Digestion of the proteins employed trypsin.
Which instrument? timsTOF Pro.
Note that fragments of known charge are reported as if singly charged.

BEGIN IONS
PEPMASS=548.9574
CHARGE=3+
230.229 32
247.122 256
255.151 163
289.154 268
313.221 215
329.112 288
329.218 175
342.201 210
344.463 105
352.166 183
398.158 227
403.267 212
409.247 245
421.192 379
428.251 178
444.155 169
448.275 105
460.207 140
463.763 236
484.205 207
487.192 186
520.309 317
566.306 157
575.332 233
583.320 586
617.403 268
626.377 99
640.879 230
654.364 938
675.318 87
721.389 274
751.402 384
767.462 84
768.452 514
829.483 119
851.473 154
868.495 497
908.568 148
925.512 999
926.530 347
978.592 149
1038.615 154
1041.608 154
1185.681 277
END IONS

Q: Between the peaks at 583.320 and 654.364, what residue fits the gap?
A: With a residue mass of 71.037, alanine (A) matches the gap of 71.044.

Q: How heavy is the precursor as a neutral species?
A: Multiplying (m/z − 1.00728) by 3 gives a neutral mass of 1643.850 Da.

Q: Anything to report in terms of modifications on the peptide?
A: Yes. Mods: carbamidomethylation on C2.

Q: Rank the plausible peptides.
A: WC[Carbamidomethyl]LFLGTLAHSLAR [high]

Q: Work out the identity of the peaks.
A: 329.112 b2-H2O | 421.192 C[Carbamidomethyl]LF internal | 460.207 b3 | 566.306 y5-NH3 | 583.320 y5 | 640.879 y12-H2O(2+) | 654.364 y6 | 721.389 y13-NH3(2+) | 767.462 y7 | 851.473 y8-NH3 | 868.495 y8 | 925.512 y9 | 1038.615 y10 | 1185.681 y11

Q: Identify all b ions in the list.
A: b3.

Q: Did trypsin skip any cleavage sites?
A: None.

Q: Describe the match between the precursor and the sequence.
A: m/z calculated: 548.9608. Resulting error: -6.2 ppm.